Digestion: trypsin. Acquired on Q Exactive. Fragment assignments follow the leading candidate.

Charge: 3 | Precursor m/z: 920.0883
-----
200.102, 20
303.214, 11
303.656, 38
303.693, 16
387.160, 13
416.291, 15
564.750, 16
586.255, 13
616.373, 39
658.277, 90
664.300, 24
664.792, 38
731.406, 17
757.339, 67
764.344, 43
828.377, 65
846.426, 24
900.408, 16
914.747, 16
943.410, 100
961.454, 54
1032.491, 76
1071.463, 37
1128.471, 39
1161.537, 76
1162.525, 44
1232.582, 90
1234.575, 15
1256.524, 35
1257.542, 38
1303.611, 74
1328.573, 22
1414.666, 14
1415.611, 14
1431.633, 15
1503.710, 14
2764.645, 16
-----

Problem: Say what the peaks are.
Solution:
* 303.214 = y2
* 416.291 = y3
* 616.373 = y5
* 731.406 = y6
* 846.426 = y7
* 961.454 = y8
* 1032.491 = y9
* 1161.537 = y10
* 1232.582 = y11
* 1303.611 = y12
* 387.160 = b3
* 658.277 = b6
* 757.339 = b7
* 828.377 = b8
* 943.410 = b9
* 1071.463 = b10
* 1128.471 = b11
* 564.750 = b11^2+
* 664.300 = b13^2+
* 200.102 = QA internal

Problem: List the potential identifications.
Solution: RDDVGDVADQGQAQAAEADDDAELKR
Confidence in the match: 0.99
Close rivals: none in contention

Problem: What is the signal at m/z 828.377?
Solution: The peak at m/z 828.377 comes from b8, that is, the first 8 residues (RDDVGDVA), charge 1+.

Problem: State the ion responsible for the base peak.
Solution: m/z: 943.410 | Ion: b9 | Description: the first 9 residues (RDDVGDVAD), charge 1+